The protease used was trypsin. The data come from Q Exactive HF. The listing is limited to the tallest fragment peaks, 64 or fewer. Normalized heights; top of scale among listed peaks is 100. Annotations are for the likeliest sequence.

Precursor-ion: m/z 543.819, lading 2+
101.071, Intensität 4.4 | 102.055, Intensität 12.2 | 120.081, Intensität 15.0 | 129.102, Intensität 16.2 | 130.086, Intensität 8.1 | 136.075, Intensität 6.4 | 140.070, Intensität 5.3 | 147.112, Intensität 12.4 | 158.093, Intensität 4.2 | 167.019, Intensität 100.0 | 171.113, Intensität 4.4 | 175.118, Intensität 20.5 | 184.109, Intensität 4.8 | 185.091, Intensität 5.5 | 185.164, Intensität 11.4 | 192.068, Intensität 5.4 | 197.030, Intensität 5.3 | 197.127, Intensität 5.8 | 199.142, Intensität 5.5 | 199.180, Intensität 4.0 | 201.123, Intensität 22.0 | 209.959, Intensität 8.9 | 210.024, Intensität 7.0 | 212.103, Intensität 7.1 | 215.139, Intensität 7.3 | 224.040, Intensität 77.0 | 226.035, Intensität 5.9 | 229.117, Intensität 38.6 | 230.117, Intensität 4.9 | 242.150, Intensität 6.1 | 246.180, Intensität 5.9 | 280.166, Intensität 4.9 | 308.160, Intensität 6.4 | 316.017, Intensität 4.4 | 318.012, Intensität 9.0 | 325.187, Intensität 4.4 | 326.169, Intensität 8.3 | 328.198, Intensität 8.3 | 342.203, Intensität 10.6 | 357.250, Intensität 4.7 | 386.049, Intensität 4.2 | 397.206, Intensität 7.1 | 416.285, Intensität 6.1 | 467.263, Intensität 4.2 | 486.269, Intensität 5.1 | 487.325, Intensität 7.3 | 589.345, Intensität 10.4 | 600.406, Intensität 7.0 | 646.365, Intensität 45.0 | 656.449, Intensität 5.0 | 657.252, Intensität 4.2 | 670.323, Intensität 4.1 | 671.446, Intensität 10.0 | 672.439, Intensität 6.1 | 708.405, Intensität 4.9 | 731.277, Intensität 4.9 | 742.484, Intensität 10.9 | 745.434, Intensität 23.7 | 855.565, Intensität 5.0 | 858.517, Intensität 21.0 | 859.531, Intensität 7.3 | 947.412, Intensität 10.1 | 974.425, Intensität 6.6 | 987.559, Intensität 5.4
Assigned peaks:
  175.118 y1
  589.345 y5
  646.365 y6
  745.434 y7
  858.517 y8
  987.559 y9
  229.117 b2
  342.203 b3
  158.093 y1-NH3
  328.198 y3-NH3
  201.123 a2
  102.055 immonium E
  120.081 immonium F
Shortlist:
* VELVGPFAVR [confident]
Calculated monoisotopic mass: 1085.6233 Da; Matched intensity: 32%; Bonds covered: 6 of 9; Neutral mass: 1085.623 Da; Residues whose order the peaks leave open: P6-V9
Probably co-isolated: QTLAAIAGLVK/2 at m/z 542.84, with y1 147.112, y2 246.180, y4 416.285, y5 487.325, y6 600.406, y7 671.446, y8 742.484, y9 855.565